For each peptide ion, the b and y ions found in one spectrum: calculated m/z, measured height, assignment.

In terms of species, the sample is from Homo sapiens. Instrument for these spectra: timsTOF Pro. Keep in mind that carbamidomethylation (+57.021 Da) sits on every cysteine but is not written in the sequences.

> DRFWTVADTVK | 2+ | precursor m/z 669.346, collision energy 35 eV
1. m/z 246.181 intensiteit 0.51 [y_2]
2. m/z 272.135 intensiteit 0.66 [b_2]
3. m/z 347.229 intensiteit 0.11 [y_3]
4. m/z 419.204 intensiteit 1.00 [b_3]
5. m/z 462.256 intensiteit 0.76 [y_4]
6. m/z 533.293 intensiteit 0.99 [y_5]
7. m/z 605.283 intensiteit 0.86 [b_4]
8. m/z 632.361 intensiteit 0.43 [y_6]
9. m/z 706.331 intensiteit 0.85 [b_5]
10. m/z 733.409 intensiteit 0.34 [y_7]
11. m/z 805.399 intensiteit 0.59 [b_6]
12. m/z 876.436 intensiteit 0.37 [b_7]
13. m/z 919.488 intensiteit 0.50 [y_8]
14. m/z 991.463 intensiteit 0.52 [b_8]
15. m/z 1066.557 intensiteit 0.11 [y_9]
16. m/z 1092.511 intensiteit 0.34 [b_9]
17. m/z 1191.579 intensiteit 0.67 [b_10]

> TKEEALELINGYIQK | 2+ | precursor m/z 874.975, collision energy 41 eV
1. m/z 230.150 intensiteit 0.42 [b_2]
2. m/z 275.171 intensiteit 0.34 [y_2]
3. m/z 359.193 intensiteit 0.76 [b_3]
4. m/z 388.255 intensiteit 0.37 [y_3]
5. m/z 488.235 intensiteit 0.19 [b_4]
6. m/z 551.319 intensiteit 0.42 [y_4]
7. m/z 559.272 intensiteit 0.40 [b_5]
8. m/z 608.340 intensiteit 0.32 [y_5]
9. m/z 672.356 intensiteit 1.00 [b_6]
10. m/z 722.383 intensiteit 0.47 [y_6]
11. m/z 801.399 intensiteit 0.19 [b_7]
12. m/z 835.467 intensiteit 0.73 [y_7]
13. m/z 914.483 intensiteit 0.14 [b_8]
14. m/z 948.551 intensiteit 0.45 [y_8]
15. m/z 1027.567 intensiteit 0.06 [b_9]
16. m/z 1077.594 intensiteit 0.28 [y_9]
17. m/z 1190.678 intensiteit 0.23 [y_10]
18. m/z 1261.715 intensiteit 0.13 [y_11]
19. m/z 1390.758 intensiteit 0.18 [y_12]
20. m/z 1474.779 intensiteit 0.14 [b_13]

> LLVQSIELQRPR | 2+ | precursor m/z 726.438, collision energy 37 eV
1. m/z 227.175 intensiteit 0.72 [b_2]
2. m/z 326.244 intensiteit 0.54 [b_3]
3. m/z 428.273 intensiteit 0.74 [y_3]
4. m/z 454.302 intensiteit 0.13 [b_4]
5. m/z 541.334 intensiteit 0.73 [b_5]
6. m/z 556.331 intensiteit 0.99 [y_4]
7. m/z 669.415 intensiteit 0.82 [y_5]
8. m/z 783.461 intensiteit 1.00 [b_7]
9. m/z 798.458 intensiteit 0.54 [y_6]
10. m/z 896.545 intensiteit 0.27 [b_8]
11. m/z 911.542 intensiteit 0.41 [y_7]
12. m/z 998.574 intensiteit 0.68 [y_8]
13. m/z 1024.604 intensiteit 0.68 [b_9]
14. m/z 1126.633 intensiteit 0.49 [y_9]
15. m/z 1180.705 intensiteit 0.26 [b_10]
16. m/z 1225.701 intensiteit 0.46 [y_10]

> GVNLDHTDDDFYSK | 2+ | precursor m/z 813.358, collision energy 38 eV
1. m/z 234.145 intensiteit 0.55 [y_2]
2. m/z 271.140 intensiteit 0.90 [b_3]
3. m/z 384.224 intensiteit 0.41 [b_4]
4. m/z 397.208 intensiteit 0.95 [y_3]
5. m/z 499.251 intensiteit 1.00 [b_5]
6. m/z 544.277 intensiteit 0.66 [y_4]
7. m/z 636.310 intensiteit 0.88 [b_6]
8. m/z 659.304 intensiteit 0.58 [y_5]
9. m/z 737.358 intensiteit 0.45 [b_7]
10. m/z 774.330 intensiteit 0.55 [y_6]
11. m/z 889.357 intensiteit 0.10 [y_7]
12. m/z 967.412 intensiteit 0.87 [b_9]
13. m/z 990.405 intensiteit 0.36 [y_8]
14. m/z 1082.438 intensiteit 0.70 [b_10]
15. m/z 1127.464 intensiteit 0.47 [y_9]
16. m/z 1229.507 intensiteit 0.61 [b_11]
17. m/z 1242.491 intensiteit 0.28 [y_10]
18. m/z 1355.575 intensiteit 0.54 [y_11]
19. m/z 1392.570 intensiteit 0.33 [b_12]

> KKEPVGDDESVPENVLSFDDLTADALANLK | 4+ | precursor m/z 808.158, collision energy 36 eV
1. m/z 260.197 intensiteit 0.25 [y_2]
2. m/z 374.240 intensiteit 0.39 [y_3]
3. m/z 386.240 intensiteit 0.21 [b_3]
4. m/z 445.277 intensiteit 0.92 [y_4]
5. m/z 458.759 intensiteit 0.21 [y_9^2]
6. m/z 483.293 intensiteit 0.19 [b_4]
7. m/z 499.743 intensiteit 0.29 [b_9^2]
8. m/z 543.259 intensiteit 0.23 [b_10^2]
9. m/z 558.361 intensiteit 0.46 [y_5]
10. m/z 582.361 intensiteit 0.21 [b_5]
11. m/z 592.793 intensiteit 0.51 [b_11^2]
12. m/z 629.398 intensiteit 0.31 [y_6]
13. m/z 641.320 intensiteit 0.12 [b_12^2]
14. m/z 703.862 intensiteit 0.31 [y_13^2]
15. m/z 705.841 intensiteit 0.28 [b_13^2]
16. m/z 744.425 intensiteit 0.67 [y_7]
17. m/z 747.378 intensiteit 0.08 [y_14^2]
18. m/z 754.409 intensiteit 0.14 [b_7]
19. m/z 762.862 intensiteit 0.27 [b_14^2]
20. m/z 812.397 intensiteit 0.41 [b_15^2]
21. m/z 815.462 intensiteit 0.80 [y_8]
22. m/z 868.939 intensiteit 0.55 [b_16^2]
23. m/z 869.436 intensiteit 0.46 [b_8]
24. m/z 912.455 intensiteit 0.12 [b_17^2]
25. m/z 916.510 intensiteit 1.00 [y_9]
26. m/z 974.997 intensiteit 0.17 [y_18^2]
27. m/z 985.989 intensiteit 0.13 [b_18^2]
28. m/z 998.479 intensiteit 0.21 [b_9]
29. m/z 1023.523 intensiteit 0.26 [y_19^2]
30. m/z 1029.594 intensiteit 0.15 [y_10]
31. m/z 1043.502 intensiteit 0.11 [b_19^2]
32. m/z 1085.511 intensiteit 0.09 [b_10]
33. m/z 1101.016 intensiteit 0.51 [b_20^2]
34. m/z 1144.621 intensiteit 0.07 [y_11]
35. m/z 1157.558 intensiteit 0.14 [b_21^2]
36. m/z 1184.579 intensiteit 0.21 [b_11]
37. m/z 1259.648 intensiteit 0.04 [y_12]
38. m/z 1301.114 intensiteit 0.04 [b_24^2]
39. m/z 1324.632 intensiteit 0.25 [y_25^2]
40. m/z 1336.632 intensiteit 0.08 [b_25^2]
41. m/z 1493.748 intensiteit 0.08 [y_14]
42. m/z 1524.718 intensiteit 0.05 [b_14]

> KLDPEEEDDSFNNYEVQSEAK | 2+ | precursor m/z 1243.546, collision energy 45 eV
1. m/z 357.213 intensiteit 0.79 [b_3]
2. m/z 434.225 intensiteit 0.48 [y_4]
3. m/z 562.283 intensiteit 0.33 [y_5]
4. m/z 661.352 intensiteit 1.00 [y_6]
5. m/z 790.394 intensiteit 0.28 [y_7]
6. m/z 841.394 intensiteit 0.30 [b_7]
7. m/z 1067.500 intensiteit 0.59 [y_9]
8. m/z 1071.448 intensiteit 0.42 [b_9]
9. m/z 1158.480 intensiteit 0.39 [b_10]
10. m/z 1415.644 intensiteit 0.48 [y_12]

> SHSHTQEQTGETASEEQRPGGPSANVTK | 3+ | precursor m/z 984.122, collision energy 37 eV
1. m/z 225.098 intensiteit 0.63 [b_2]
2. m/z 347.229 intensiteit 1.00 [y_3]
3. m/z 678.295 intensiteit 0.53 [b_6]
4. m/z 927.489 intensiteit 0.26 [y_10]
5. m/z 935.397 intensiteit 0.27 [b_8]
6. m/z 957.961 intensiteit 0.62 [y_19^2]
7. m/z 1008.485 intensiteit 0.28 [y_20^2]
8. m/z 1222.508 intensiteit 0.67 [b_11]
9. m/z 1251.589 intensiteit 0.71 [y_24^2]
10. m/z 1320.118 intensiteit 0.69 [y_25^2]

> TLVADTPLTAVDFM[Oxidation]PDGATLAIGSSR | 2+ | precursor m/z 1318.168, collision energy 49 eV
1. m/z 314.207 intensiteit 0.39 [b_3]
2. m/z 349.183 intensiteit 0.27 [y_3]
3. m/z 406.204 intensiteit 1.00 [y_4]
4. m/z 500.271 intensiteit 0.52 [b_5]
5. m/z 519.289 intensiteit 0.46 [y_5]
6. m/z 590.326 intensiteit 0.59 [y_6]
7. m/z 601.319 intensiteit 0.84 [b_6]
8. m/z 698.372 intensiteit 0.74 [b_7]
9. m/z 703.410 intensiteit 0.61 [y_7]
10. m/z 804.457 intensiteit 0.69 [y_8]
11. m/z 811.456 intensiteit 0.55 [b_8]
12. m/z 912.504 intensiteit 0.44 [b_9]
13. m/z 932.516 intensiteit 0.11 [y_10]
14. m/z 983.541 intensiteit 0.38 [b_10]
15. m/z 1082.609 intensiteit 0.12 [b_11]
16. m/z 1144.596 intensiteit 0.53 [y_12]
17. m/z 1291.631 intensiteit 0.62 [y_13]
18. m/z 1438.699 intensiteit 0.11 [y_14]
19. m/z 1553.726 intensiteit 0.53 [y_15]

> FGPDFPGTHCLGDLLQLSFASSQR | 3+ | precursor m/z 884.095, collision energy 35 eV
1. m/z 302.150 intensiteit 0.22 [b_3]
2. m/z 303.178 intensiteit 0.10 [y_2]
3. m/z 390.210 intensiteit 0.32 [y_3]
4. m/z 417.177 intensiteit 0.18 [b_4]
5. m/z 477.242 intensiteit 0.49 [y_4]
6. m/z 512.265 intensiteit 0.18 [y_9^2]
7. m/z 548.279 intensiteit 0.69 [y_5]
8. m/z 564.245 intensiteit 0.37 [b_5]
9. m/z 568.807 intensiteit 0.18 [y_10^2]
10. m/z 615.274 intensiteit 0.21 [b_11^2]
11. m/z 643.785 intensiteit 0.21 [b_12^2]
12. m/z 661.298 intensiteit 0.11 [b_6]
13. m/z 695.347 intensiteit 0.28 [y_6]
14. m/z 701.298 intensiteit 0.24 [b_13^2]
15. m/z 718.320 intensiteit 0.16 [b_7]
16. m/z 757.840 intensiteit 0.27 [b_14^2]
17. m/z 782.379 intensiteit 1.00 [y_7]
18. m/z 814.382 intensiteit 0.23 [b_15^2]
19. m/z 819.367 intensiteit 0.04 [b_8]
20. m/z 847.930 intensiteit 0.17 [y_15^2]
21. m/z 878.412 intensiteit 0.51 [b_16^2]
22. m/z 895.463 intensiteit 0.22 [y_8]
23. m/z 916.460 intensiteit 0.18 [y_16^2]
24. m/z 934.954 intensiteit 0.25 [b_17^2]
25. m/z 956.426 intensiteit 0.20 [b_9]
26. m/z 978.470 intensiteit 0.16 [b_18^2]
27. m/z 995.494 intensiteit 0.12 [y_18^2]
28. m/z 1023.522 intensiteit 0.33 [y_9]
29. m/z 1044.021 intensiteit 0.21 [y_19^2]
30. m/z 1052.004 intensiteit 0.20 [b_19^2]
31. m/z 1087.522 intensiteit 0.18 [b_20^2]
32. m/z 1117.555 intensiteit 0.27 [y_20^2]
33. m/z 1136.606 intensiteit 0.14 [y_10]
34. m/z 1252.105 intensiteit 0.15 [y_23^2]
35. m/z 1401.589 intensiteit 0.15 [b_13]

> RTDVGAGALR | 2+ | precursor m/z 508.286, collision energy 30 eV
1. m/z 373.183 intensiteit 0.84 [b_3]
2. m/z 416.262 intensiteit 0.92 [y_4]
3. m/z 529.273 intensiteit 0.60 [b_5]
4. m/z 544.320 intensiteit 0.16 [y_6]
5. m/z 600.310 intensiteit 0.71 [b_6]
6. m/z 643.389 intensiteit 0.19 [y_7]
7. m/z 657.331 intensiteit 1.00 [b_7]
8. m/z 728.369 intensiteit 0.86 [b_8]
9. m/z 758.416 intensiteit 0.70 [y_8]
10. m/z 841.453 intensiteit 0.33 [b_9]
11. m/z 859.463 intensiteit 0.86 [y_9]

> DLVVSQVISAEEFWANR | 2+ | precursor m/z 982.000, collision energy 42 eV
1. m/z 229.118 intensiteit 0.78 [b_2]
2. m/z 328.187 intensiteit 0.72 [b_3]
3. m/z 360.199 intensiteit 0.68 [y_3]
4. m/z 427.255 intensiteit 0.57 [b_4]
5. m/z 514.287 intensiteit 0.58 [b_5]
6. m/z 642.346 intensiteit 0.69 [b_6]
7. m/z 693.347 intensiteit 1.00 [y_5]
8. m/z 741.414 intensiteit 0.93 [b_7]
9. m/z 822.389 intensiteit 0.33 [y_6]
10. m/z 854.498 intensiteit 0.85 [b_8]
11. m/z 941.530 intensiteit 0.14 [b_9]
12. m/z 951.432 intensiteit 0.83 [y_7]
13. m/z 1012.567 intensiteit 0.12 [b_10]
14. m/z 1022.469 intensiteit 0.49 [y_8]
15. m/z 1109.501 intensiteit 0.38 [y_9]
16. m/z 1222.585 intensiteit 0.30 [y_10]
17. m/z 1270.652 intensiteit 0.44 [b_12]
18. m/z 1321.654 intensiteit 0.12 [y_11]

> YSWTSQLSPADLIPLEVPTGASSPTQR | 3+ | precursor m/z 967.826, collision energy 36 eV
1. m/z 501.254 intensiteit 0.69 [y_10^2]
2. m/z 501.278 intensiteit 0.35 [y_4]
3. m/z 550.788 intensiteit 0.47 [y_11^2]
4. m/z 588.310 intensiteit 0.56 [y_5]
5. m/z 625.262 intensiteit 0.30 [b_5]
6. m/z 675.342 intensiteit 0.07 [y_6]
7. m/z 720.378 intensiteit 1.00 [y_14^2]
8. m/z 746.379 intensiteit 0.36 [y_7]
9. m/z 753.320 intensiteit 0.06 [b_6]
10. m/z 776.920 intensiteit 0.29 [y_15^2]
11. m/z 803.401 intensiteit 0.16 [y_8]
12. m/z 866.404 intensiteit 0.30 [b_7]
13. m/z 890.976 intensiteit 0.33 [y_17^2]
14. m/z 904.448 intensiteit 0.07 [y_9]
15. m/z 953.436 intensiteit 0.20 [b_8]
16. m/z 975.021 intensiteit 0.26 [y_19^2]
17. m/z 1001.501 intensiteit 0.74 [y_10]
18. m/z 1018.537 intensiteit 0.54 [y_20^2]
19. m/z 1100.569 intensiteit 0.24 [y_11]
20. m/z 1182.624 intensiteit 0.14 [y_23^2]
21. m/z 1233.148 intensiteit 0.23 [y_24^2]
22. m/z 1236.553 intensiteit 0.06 [b_11]
23. m/z 1342.696 intensiteit 0.13 [y_13]
24. m/z 1349.637 intensiteit 0.22 [b_12]
25. m/z 1439.749 intensiteit 0.26 [y_14]
26. m/z 1462.721 intensiteit 0.12 [b_13]

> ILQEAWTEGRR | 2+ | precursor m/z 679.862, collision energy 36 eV
1. m/z 388.242 intensiteit 0.61 [y_3]
2. m/z 484.277 intensiteit 0.81 [b_4]
3. m/z 517.284 intensiteit 0.85 [y_4]
4. m/z 618.332 intensiteit 0.90 [y_5]
5. m/z 804.411 intensiteit 1.00 [y_6]
6. m/z 875.448 intensiteit 0.71 [y_7]
7. m/z 971.483 intensiteit 0.49 [b_8]
8. m/z 1004.491 intensiteit 0.51 [y_8]
9. m/z 1132.549 intensiteit 0.83 [y_9]